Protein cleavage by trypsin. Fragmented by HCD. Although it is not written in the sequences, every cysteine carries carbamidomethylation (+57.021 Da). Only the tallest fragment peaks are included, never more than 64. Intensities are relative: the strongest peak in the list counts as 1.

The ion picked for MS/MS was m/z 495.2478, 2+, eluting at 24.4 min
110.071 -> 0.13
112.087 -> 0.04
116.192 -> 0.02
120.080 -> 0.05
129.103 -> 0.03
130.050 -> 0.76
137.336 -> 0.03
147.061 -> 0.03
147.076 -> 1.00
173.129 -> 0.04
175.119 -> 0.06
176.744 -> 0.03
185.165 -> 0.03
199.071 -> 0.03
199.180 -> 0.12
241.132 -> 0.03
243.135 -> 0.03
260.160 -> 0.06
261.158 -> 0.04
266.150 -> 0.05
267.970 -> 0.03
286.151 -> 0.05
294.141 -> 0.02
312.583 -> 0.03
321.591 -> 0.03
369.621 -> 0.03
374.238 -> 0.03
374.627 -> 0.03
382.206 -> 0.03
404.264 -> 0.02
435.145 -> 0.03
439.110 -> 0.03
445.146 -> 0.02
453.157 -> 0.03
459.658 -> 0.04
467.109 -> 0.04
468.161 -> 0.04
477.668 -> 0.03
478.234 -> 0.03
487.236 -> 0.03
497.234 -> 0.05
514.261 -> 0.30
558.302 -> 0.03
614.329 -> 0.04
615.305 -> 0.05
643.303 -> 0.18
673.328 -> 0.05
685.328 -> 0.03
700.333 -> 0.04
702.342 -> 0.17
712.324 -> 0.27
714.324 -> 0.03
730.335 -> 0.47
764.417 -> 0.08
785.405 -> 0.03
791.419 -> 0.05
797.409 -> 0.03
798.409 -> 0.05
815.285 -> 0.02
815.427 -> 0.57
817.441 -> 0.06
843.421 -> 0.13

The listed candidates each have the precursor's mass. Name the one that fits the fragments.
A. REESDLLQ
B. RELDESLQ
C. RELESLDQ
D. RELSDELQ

Candidate B.

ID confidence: very high, 98%
Peak identities: imm R-NH3 at 112.087, y1-NH3 at 130.050, y1 at 147.076, y2-NH3 at 243.135, y2 at 260.160, b2 at 286.151, b3-NH3 at 382.206, b4-NH3 at 497.234, b4 at 514.261, a5 at 615.305, b5 at 643.303, a6 at 702.342, b6-H2O at 712.324, b6 at 730.335, a7 at 815.427, b7 at 843.421